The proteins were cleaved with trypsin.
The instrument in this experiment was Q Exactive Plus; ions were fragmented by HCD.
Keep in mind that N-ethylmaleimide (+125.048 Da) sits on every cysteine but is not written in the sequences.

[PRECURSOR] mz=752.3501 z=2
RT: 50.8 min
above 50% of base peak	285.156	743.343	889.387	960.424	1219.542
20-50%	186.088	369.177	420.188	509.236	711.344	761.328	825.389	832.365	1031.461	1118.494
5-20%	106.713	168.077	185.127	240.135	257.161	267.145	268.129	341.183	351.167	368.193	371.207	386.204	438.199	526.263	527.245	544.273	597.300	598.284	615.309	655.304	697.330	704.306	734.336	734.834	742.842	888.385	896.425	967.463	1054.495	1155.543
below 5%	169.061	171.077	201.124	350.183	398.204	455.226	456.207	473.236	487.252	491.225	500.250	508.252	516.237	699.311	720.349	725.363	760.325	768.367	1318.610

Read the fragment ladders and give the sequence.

Precursor at m/z 752.3501 and 2+, hence neutral mass 1502.686 Da.

Here is the y series, read from the C-terminus and starting from water plus a proton (19.018):
y1 185.127: +166.109 = R(+10.01)
y2 371.207: +186.080 = W
y3 500.250: +129.043 = E
y5 704.306: +204.056 = a gap (could be G + M(+15.99), in either order)
y6 761.328: +57.022 = G
y7 832.365: +71.037 = A
y8 889.387: +57.022 = G
y9 960.424: +71.037 = A
y10 1031.461: +71.037 = A
y11 1118.494: +87.033 = S
y12 1219.542: +101.048 = T
y13 1318.610: +99.068 = V
From the final y ion to the whole peptide (MH+): 185.08 = a gap (could be A + N, or G + Q, in either order)

b ladder as read from the N-terminus, with a proton (1.007) as the base:
b2 186.088: +185.081 = a gap (could be A + N, or G + Q, in either order)
b3 285.156: +99.068 = V
b4 386.204: +101.048 = T
b5 473.236: +87.032 = S
b6 544.273: +71.037 = A
b7 615.309: +71.036 = A

Sequence with mass gaps: [185.081]VTSAAGAG[204.056]EWR(+10).

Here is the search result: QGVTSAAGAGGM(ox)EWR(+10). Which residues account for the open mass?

185.081: QG, 185.080 by calculation
204.056: GM(ox), 204.057 by calculation
Whole peptide: calculated 1502.681 Da, measured 1502.686.

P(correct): 99%
What each peak is:
ion	m/z
b2-H2O	168.08
b2-NH3	169.06
y1	185.13
b2	186.09
VT internal	201.12
a3	257.16
b3-H2O	267.15
b3-NH3	268.13
b3	285.16
b4-H2O	368.19
b4-NH3	369.18
y2	371.21
b4	386.20
b5-H2O	455.23
b5-NH3	456.21
b5	473.24
y3	500.25
y10++	516.24
b6-H2O	526.26
b6-NH3	527.25
b6	544.27
b7-H2O	597.30
b7-NH3	598.28
b7	615.31
b8-NH3	655.30
y6-CH4SO	697.33
y5	704.31
prec-CH4SO++	720.35
b9-H2O	725.36
prec-H2O++	743.34
y6	761.33
y7-CH4SO	768.37
y8-CH4SO	825.39
y7	832.37
y8	889.39
y9-CH4SO	896.43
y9	960.42
y10-CH4SO	967.46
y10	1031.46
y11-CH4SO	1054.50
y11	1118.49
y12-CH4SO	1155.54
y12	1219.54
y13	1318.61